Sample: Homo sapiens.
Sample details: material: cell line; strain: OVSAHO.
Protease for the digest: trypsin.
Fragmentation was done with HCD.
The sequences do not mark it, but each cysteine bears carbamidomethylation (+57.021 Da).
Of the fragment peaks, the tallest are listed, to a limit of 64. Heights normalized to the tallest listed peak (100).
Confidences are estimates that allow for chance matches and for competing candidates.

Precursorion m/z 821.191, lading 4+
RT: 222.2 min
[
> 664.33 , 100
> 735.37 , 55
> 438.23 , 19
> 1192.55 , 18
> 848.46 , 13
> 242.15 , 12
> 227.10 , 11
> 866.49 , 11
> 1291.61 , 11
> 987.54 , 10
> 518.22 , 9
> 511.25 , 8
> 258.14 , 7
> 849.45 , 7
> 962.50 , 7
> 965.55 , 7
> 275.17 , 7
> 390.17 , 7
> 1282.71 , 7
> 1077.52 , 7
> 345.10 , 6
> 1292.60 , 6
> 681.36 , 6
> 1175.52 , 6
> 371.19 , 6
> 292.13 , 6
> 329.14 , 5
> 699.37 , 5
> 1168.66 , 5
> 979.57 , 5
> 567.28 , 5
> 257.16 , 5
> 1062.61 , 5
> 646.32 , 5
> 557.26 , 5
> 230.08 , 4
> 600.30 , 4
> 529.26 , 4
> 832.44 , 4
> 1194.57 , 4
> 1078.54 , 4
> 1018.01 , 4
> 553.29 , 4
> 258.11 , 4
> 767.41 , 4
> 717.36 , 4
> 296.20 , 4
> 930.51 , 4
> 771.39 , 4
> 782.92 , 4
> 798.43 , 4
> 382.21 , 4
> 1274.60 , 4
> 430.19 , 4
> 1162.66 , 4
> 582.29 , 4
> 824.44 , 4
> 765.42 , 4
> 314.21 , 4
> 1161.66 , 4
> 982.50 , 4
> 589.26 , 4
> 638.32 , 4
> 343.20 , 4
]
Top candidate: GIAEQTVVTLRNPNAVLTLVDDNLAPEYQK (prob. 0.99)
PTMs: none
Chemical formula: C144H237N39O48
Cleavages seen: 17 of 29
Protein match: Ras GTPase-activating-like protein IQGAP2 (IQGAP2, Q13576)
Position in protein: 228-257
Observed mass: 3280.735 Da
Stretches of unproven order: G1-A3, Q5-T6, T9-R11, P13-A15, V16-L19, N23-L24, Q29-K30
Marked peaks:
mz,ion
227.10,internal-PE
230.08,internal-DN
242.15,b3
257.16,y2-H2O
258.11,internal-EQ
258.14,y2-NH3
275.17,y2
292.13,internal-YQ
296.20,internal-VTL-H2O
314.21,internal-VTL
329.14,internal-AEQ
343.20,a4
345.10,internal-DDN
371.19,b4
382.21,internal-PNAV
390.17,internal-PEY
430.19,internal-AEQT
438.23,y3
518.22,internal-PEYQ
567.28,y4
582.29,b6-H2O
600.30,b6
664.33,y5
681.36,b7-H2O
699.37,b7
717.36,y6-H2O
735.37,y6
782.92,b15(2+)
798.43,b8
930.51,b18-H2O(2+)
962.50,y8
987.54,b19-NH3(2+)
1077.52,y9
1168.66,b11
1175.52,y10-NH3
1192.55,y10
1274.60,y11-NH3
1282.71,b12
1291.61,y11